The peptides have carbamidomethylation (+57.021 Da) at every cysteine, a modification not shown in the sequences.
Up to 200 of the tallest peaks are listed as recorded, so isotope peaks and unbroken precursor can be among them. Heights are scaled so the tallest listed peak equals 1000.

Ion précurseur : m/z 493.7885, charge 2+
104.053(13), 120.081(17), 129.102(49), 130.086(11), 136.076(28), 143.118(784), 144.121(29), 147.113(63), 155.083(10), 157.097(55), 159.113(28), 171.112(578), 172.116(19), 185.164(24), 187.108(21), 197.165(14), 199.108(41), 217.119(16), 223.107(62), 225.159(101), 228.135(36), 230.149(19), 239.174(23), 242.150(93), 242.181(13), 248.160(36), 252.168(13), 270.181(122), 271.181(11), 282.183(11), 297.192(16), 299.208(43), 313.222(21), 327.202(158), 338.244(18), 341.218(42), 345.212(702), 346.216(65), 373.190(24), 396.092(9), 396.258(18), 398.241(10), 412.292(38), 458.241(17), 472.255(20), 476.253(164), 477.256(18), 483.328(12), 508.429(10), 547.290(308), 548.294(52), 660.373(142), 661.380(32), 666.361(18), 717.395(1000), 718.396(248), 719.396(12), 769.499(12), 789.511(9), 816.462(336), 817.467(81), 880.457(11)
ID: GLVGIAMPTK 99%
Modified residues: none | Intensity explained: 90% | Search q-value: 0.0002 | Stretches of unproven order: G1-L2
Peak annotations: y7 (717.395); a2 (143.118); y3 (345.212); b2 (171.112); y8 (816.462); y5 (547.290); y7 iso1 (718.396); y4 (476.253); b4 (327.202); y6 (660.373); b3 (270.181); int GIA (242.150); y8 iso1 (817.467); y3 iso1 (346.216); y1 (147.113); int VG (157.097); y5 iso1 (548.294); y1-H2O (129.102); a4 (299.208); int VGIA (341.218); int PT (199.108); y2 (248.160); y6 iso1 (661.380); a2 iso1 (144.121); int GIAM (373.190); b2 iso1 (172.116); y2-H2O (230.149); y4 iso1 (477.256); y4-H2O (458.241); imm(M) (104.053); b3-H2O (252.168); y7 iso2 (719.396); b3 iso1 (271.181); y1-NH3 (130.086)

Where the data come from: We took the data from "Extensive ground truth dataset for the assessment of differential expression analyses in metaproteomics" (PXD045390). enzyme=trypsin. Instrument: Orbitrap Exploris 480 (fragmentation by HCD).